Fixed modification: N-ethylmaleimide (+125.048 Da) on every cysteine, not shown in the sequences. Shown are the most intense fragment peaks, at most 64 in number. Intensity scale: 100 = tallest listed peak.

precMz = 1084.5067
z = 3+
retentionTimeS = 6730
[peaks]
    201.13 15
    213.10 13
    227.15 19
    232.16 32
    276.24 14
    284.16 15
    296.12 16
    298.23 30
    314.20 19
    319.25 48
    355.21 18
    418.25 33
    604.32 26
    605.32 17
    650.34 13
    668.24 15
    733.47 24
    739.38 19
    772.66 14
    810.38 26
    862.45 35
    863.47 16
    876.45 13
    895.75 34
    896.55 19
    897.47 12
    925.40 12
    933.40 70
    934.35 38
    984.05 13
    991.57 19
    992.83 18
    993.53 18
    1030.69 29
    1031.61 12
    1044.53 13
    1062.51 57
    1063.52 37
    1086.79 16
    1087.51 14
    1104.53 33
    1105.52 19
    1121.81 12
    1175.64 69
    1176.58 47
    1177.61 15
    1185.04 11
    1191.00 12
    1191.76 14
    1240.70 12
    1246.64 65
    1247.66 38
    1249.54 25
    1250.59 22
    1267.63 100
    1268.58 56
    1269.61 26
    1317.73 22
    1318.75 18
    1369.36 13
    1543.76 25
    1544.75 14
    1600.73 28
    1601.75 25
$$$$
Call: [Acetyl]-KSDLFQDDLYPDTAGPEAALEAEEWVSGR (0.55)
Neutral mass: 3250.498 Da
Peak identities:
232.16 y2
319.25 y3
355.21 b3-H2O
418.25 y4
604.32 y5
733.47 y6
772.66 y14^2+
862.45 y7
863.47 y7 M+1
876.45 b7
933.40 y8
934.35 y8 M+1
984.05 y19-H2O^2+
991.57 b8
1044.53 y9-H2O
1062.51 y9
1063.52 y9 M+1
1087.51 b9-NH3
1104.53 b9
1105.52 b9 M+1
1175.64 y10
1176.58 y10 M+1
1246.64 y11
1247.66 y11 M+1
1249.54 b10-H2O
1267.63 b10
1268.58 b10 M+1
1317.73 y12
1318.75 y12 M+1
1543.76 y14
1544.75 y14 M+1
1600.73 y15
1601.75 y15 M+1

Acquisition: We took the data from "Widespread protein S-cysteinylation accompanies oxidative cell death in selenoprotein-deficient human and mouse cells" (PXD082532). Species listed for the study: Homo sapiens and Mus musculus. Experimental condition: extract: in-gel tryptic digest. The sample was digested using trypsin. MS/MS on Orbitrap Fusion Lumos, fragmentation by HCD. Expect fragment mass errors of up to 0.5 m/z.